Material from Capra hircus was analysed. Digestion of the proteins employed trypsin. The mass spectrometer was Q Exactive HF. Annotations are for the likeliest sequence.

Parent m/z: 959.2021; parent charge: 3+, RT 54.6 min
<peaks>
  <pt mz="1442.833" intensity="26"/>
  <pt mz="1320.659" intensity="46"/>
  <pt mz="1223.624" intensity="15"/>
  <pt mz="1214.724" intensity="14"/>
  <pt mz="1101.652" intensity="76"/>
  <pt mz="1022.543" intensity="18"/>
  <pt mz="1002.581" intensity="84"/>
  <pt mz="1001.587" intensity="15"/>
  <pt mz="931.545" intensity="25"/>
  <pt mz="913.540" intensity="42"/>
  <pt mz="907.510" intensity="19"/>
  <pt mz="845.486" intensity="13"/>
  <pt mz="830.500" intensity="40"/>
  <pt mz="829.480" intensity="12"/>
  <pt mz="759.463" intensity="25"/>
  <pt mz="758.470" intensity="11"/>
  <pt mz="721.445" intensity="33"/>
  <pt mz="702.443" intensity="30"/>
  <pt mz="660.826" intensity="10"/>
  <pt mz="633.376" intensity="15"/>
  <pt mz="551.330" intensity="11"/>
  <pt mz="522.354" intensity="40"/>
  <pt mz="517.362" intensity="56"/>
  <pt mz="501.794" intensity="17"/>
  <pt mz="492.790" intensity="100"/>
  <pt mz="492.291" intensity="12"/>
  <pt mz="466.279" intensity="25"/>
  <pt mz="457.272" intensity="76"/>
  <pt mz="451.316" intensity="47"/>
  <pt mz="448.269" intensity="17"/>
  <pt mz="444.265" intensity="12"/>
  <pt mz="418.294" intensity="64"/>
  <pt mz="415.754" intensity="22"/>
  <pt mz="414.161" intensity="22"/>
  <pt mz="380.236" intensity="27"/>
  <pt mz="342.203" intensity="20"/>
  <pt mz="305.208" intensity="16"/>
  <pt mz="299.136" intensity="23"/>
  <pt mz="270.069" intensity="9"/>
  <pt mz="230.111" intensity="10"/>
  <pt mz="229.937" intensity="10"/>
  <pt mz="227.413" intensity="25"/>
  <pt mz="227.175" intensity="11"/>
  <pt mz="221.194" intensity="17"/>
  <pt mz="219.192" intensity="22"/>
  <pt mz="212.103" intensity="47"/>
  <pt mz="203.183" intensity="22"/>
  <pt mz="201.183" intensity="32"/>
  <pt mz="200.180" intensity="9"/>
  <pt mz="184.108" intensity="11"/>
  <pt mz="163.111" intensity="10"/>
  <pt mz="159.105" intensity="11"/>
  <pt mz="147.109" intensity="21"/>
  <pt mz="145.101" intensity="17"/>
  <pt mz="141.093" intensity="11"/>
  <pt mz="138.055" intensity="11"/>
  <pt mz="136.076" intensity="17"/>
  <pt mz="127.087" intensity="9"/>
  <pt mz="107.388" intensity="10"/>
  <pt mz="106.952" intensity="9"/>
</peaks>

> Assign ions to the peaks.
451.316 y1 +K[iTRAQ8plex], 522.354 y2 +A, 721.445 y4 +AQ, 907.510 y6 +GE, 1022.543 y7 +D, 1223.624 y9 +NS, 1320.659 y10 +P, 660.826 y10^2, 418.294 b1 +[iTRAQ8plex]-L, 517.362 b2 +V, 702.443 b4 +GQ, 759.463 b5 +G, 830.500 b6 +A, 931.545 b7 +T, 1002.581 b8 +A, 1101.652 b9 +V, 1214.724 b10 +L, 1442.833 b12 +LD, 633.376 y3-NH3, 913.540 b7-H2O, 184.108 int PN-CO, 212.103 int PN, 227.175 int LL, 230.111 int GAT, 299.136 int PNS, 342.203 int LLD, 414.161 int PNSD, 305.208 intact tag

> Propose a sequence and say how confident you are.
[iTRAQ8plex]-LVGQGATAVLLDLPNSDGEAQAK[iTRAQ8plex]
ID confidence: 0.99

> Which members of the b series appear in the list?
b1, b2, b4, b5, b6, b7, b8, b9, b10 and b12.

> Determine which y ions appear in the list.
y1, y2, y4, y6, y7, y9 and y10.

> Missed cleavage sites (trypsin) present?
There are none.